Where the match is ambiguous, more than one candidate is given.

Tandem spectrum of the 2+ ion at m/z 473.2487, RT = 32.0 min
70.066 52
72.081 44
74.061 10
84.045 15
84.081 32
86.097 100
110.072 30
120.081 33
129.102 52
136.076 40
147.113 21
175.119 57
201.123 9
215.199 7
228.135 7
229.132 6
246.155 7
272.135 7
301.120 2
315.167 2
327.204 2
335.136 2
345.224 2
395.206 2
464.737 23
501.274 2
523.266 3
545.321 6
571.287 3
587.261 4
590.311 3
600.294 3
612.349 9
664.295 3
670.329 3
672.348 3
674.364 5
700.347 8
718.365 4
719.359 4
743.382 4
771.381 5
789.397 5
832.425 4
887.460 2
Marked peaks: 175.119 = y1 | 246.155 = y2 | 545.321 = y4 | 674.364 = y5 | 789.397 = y6 | 272.135 = b2 | 587.261 = b4 | 700.347 = b5 | 771.381 = b6 | 229.132 = y2-17 | 672.348 = a5 | 743.382 = a6 | 464.737 = precursor-17^2 | 84.045 = Imm-E-18 | 86.097 = Imm-L/I
Suggested sequence: RDEWLAR
ID confidence: secure
Mods: none
Chemical formula: C41H64N14O12
Precursor mass error: +0.0 ppm
Intensity explained: 40%
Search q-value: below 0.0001
From protein: DNA (cytosine-5)-methyltransferase 3A (Dnmt3a, O88508)
Stretches of unproven order: none

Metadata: Sample organism: Mus musculus. The sample: material: nuclear extract; extract: GFP-trap immunoprecipitate. The digest was prepared with trypsin. Spectra were recorded on Q Exactive HF-X using HCD fragmentation.